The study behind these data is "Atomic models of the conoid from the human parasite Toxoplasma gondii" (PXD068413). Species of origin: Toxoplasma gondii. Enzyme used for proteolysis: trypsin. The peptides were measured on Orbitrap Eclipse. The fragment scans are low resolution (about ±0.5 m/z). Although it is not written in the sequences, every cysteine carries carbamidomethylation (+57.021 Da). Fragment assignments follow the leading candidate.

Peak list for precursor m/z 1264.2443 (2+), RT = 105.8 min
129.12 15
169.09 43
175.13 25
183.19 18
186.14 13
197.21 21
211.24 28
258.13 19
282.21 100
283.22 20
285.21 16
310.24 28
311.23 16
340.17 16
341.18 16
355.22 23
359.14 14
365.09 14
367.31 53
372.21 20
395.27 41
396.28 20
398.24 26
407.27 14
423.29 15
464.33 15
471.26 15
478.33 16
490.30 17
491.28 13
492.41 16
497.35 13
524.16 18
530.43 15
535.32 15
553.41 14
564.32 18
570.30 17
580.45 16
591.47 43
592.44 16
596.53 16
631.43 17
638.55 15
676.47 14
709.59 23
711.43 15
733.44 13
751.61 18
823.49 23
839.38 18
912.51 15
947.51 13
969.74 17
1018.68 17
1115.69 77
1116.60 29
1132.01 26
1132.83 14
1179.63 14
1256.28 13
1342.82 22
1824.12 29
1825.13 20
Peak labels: 631.43 [y5]; 947.51 [y8]; 1115.69 [y10]; 1342.82 [y13]; 1824.12 [y18]; 912.51 [y18^2]; 211.24 [b2]; 282.21 [b3]; 395.27 [b4]; 492.41 [b5]; 591.47 [b6]; 129.12 [y1-H2O]; 183.19 [a2]; 367.31 [a4]; 464.33 [a5]; 676.47 [a7]; 1018.68 [y9 or y20^2]; 592.44 [b6 isotope]; 1116.60 [y10 isotope]; 1825.13 [y18 isotope]
Peptide matches:
  LPAIPVLPLATVGGLPASQTLIEEK (probable, 90%)
Modified residues: none | Molecular formula: C117H199N27O34 | Theoretical neutral mass: 2526.4673 Da | Mass error: +2.7 ppm | Share of listed intensity explained: 43% | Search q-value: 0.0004 | Protein match: Alveolin domain containing intermediate filament IMC14 (ALV9, A0A125YGR4) | Protein positions: 15-39 | Residues whose order the peaks leave open: L1-P2, P8-V12, G13-L15, P16-A17, S18-T20, L21-K25